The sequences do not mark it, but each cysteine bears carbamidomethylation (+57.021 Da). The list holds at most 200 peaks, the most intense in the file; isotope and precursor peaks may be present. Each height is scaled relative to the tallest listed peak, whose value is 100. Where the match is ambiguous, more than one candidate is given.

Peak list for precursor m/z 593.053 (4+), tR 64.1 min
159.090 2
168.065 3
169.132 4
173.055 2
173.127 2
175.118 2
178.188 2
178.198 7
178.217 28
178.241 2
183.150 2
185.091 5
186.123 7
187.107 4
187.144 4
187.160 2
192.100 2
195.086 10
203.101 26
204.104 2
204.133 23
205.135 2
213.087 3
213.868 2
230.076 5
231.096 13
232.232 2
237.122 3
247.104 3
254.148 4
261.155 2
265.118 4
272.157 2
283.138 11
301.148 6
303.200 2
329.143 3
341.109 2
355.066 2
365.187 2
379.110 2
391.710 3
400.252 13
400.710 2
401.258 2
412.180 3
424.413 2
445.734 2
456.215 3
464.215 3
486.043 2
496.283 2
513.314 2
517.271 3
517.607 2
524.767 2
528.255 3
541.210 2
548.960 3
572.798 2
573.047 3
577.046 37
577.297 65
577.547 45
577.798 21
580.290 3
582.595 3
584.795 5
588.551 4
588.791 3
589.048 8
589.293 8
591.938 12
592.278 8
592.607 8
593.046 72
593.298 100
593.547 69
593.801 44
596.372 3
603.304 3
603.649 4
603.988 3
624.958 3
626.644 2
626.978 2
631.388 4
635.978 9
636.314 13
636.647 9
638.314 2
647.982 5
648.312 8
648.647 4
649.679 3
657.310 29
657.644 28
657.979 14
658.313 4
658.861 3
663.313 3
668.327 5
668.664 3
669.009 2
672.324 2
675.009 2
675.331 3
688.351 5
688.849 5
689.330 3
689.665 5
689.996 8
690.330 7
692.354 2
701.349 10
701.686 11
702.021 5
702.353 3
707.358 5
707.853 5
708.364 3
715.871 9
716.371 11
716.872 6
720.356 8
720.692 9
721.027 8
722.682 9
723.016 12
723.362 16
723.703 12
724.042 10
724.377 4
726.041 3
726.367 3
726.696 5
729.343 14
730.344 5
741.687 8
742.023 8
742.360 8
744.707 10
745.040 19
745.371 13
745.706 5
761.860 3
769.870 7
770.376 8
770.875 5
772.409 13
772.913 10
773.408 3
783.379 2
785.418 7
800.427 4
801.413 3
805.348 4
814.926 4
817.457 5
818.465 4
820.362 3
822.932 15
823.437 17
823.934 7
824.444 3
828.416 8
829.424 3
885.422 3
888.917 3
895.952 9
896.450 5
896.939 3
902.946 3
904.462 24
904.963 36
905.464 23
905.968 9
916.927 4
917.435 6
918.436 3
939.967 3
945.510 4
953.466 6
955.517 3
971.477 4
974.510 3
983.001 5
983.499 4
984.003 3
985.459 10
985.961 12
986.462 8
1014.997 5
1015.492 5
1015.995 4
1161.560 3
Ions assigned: 204.133 y2+ +GK, 303.200 y3+ +V, 400.252 y4+ +P, 596.372 y6+ +PV, 517.271 y13+++, 669.009 y16+++ +YYE, 744.707 y19+++ +GGL, 195.086 b2+ +HG, 365.187 b4+ +GL, 528.255 b5+ +Y, 820.362 b7+ +YE, 456.215 b11+++, 985.459 b16++, 657.310 b16+++, 689.665 b17+++ +P, 722.682 b18+++ +V, 741.687 b19+++ +G, 186.123 y2-H2O+, 187.107 y2-NH3+, 805.348 b13-NH3++, 577.046 prec-CH4SO++++, 588.551 prec-H2O++++, 588.791 prec-NH3++++, 593.046 prec++++, 205.135 y2+ M+1, 401.258 y4+ M+1, 517.607 y13+++ M+1, 577.297 prec-CH4SO++++ M+1, 577.547 prec-CH4SO++++ M+2, 577.798 prec-CH4SO++++ M+3, 593.298 prec++++ M+1, 593.547 prec++++ M+2, 593.801 prec++++ M+3, 657.644 b16+++ M+1, 657.979 b16+++ M+2, 658.313 b16+++ M+3, 689.996 b17+++ M+1, 690.330 b17+++ M+2, 723.016 b18+++ M+1, 742.023 b19+++ M+1, 742.360 b19+++ M+2, 745.040 y19+++ M+1, 745.371 y19+++ M+2, 745.706 y19+++ M+3, 985.961 b16++ M+1, 986.462 b16++ M+2
Top candidate: HGGLYYESM[+15.9949]RRPYFPVPVGK (0.98)
Modified residues: oxidation on M9 | Elemental formula: C110H161N29O28S | Calculated monoisotopic mass: 2368.1787 Da | Bonds covered: 11 of 19 | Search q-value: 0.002 | Order not shown by the fragments: G3-L4, Y6-E7, S8-R11, P12-F14, P15-V16

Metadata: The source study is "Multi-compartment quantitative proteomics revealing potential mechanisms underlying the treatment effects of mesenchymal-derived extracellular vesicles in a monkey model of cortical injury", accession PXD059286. Sample from Macaca mulatta. Conditions of this sample: material: depleted plasma; health: cortical injury of primary motor cortex; time: 14 days after injury (before second infusion). Peptides were generated by digestion with trypsin. The fragmentation method was HCD, and the measurements were made on Orbitrap Fusion Lumos.